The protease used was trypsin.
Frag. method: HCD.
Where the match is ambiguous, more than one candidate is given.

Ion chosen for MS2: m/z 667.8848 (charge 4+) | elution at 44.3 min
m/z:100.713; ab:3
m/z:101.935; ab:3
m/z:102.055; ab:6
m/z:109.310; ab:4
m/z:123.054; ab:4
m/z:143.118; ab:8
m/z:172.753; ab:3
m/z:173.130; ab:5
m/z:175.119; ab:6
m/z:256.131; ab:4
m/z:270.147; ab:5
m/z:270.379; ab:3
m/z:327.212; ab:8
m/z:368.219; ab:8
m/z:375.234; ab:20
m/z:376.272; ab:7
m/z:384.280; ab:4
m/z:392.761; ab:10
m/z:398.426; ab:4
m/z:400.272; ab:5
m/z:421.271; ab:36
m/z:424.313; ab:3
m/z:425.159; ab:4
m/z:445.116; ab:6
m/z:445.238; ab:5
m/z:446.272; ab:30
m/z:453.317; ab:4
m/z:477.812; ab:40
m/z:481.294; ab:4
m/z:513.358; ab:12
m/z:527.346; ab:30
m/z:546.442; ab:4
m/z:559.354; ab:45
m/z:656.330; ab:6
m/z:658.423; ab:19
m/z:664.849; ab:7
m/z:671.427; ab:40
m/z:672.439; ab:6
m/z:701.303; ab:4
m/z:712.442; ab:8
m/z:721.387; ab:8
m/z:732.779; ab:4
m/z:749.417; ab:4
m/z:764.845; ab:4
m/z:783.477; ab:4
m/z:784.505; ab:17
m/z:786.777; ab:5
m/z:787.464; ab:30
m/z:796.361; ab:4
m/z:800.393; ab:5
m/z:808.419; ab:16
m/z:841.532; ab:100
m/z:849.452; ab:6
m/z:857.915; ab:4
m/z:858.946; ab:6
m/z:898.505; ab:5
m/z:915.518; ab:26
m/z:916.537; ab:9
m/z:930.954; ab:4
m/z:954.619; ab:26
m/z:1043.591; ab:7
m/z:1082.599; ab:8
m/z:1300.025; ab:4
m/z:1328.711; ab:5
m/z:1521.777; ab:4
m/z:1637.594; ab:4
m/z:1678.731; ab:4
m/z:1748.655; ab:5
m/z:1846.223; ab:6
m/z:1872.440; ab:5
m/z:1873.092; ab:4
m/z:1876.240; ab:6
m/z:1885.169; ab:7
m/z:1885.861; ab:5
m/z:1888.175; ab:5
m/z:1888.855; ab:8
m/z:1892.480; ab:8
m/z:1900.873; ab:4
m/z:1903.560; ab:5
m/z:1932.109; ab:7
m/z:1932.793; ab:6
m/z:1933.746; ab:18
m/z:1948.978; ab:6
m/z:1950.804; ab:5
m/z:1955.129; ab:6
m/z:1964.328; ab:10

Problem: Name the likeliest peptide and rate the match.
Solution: [+229.1629]-AVITGLGIVSSIGNNQQEVLASLR - 90%

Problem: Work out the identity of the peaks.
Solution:
| m/z | ion |
|---|---|
| 841.532 | b7 |
| 559.354 | y5 |
| 671.427 | b5 |
| 446.272 | y4 |
| 787.464 | y7 |
| 954.619 | b8 |
| 915.518 | y8 |
| 375.234 | y3 |
| 658.423 | y6 |
| 784.505 | b6 |
| 808.419 | y15^2+ |
| 513.358 | b3 |
| 721.387 | y13^2+ |
| 1043.591 | y9 |
| 664.849 | y12^2+ |
| 656.330 | y12-NH3^2+ |
| 849.452 | y16-NH3^2+ |
| 102.055 | imm(E) |
| 175.119 | y1 |
| 898.505 | y8-NH3 |
| 400.272 | b2 |

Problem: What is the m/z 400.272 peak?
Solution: The annotation at m/z 400.272 is b2, which stands for the first 2 residues (AV), charge 1+.

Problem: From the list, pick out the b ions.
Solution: b2, b3, b5, b6, b7 and b8.

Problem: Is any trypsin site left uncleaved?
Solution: No.

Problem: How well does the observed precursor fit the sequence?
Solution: The error is -0.8 ppm relative to the theoretical m/z of 667.8853.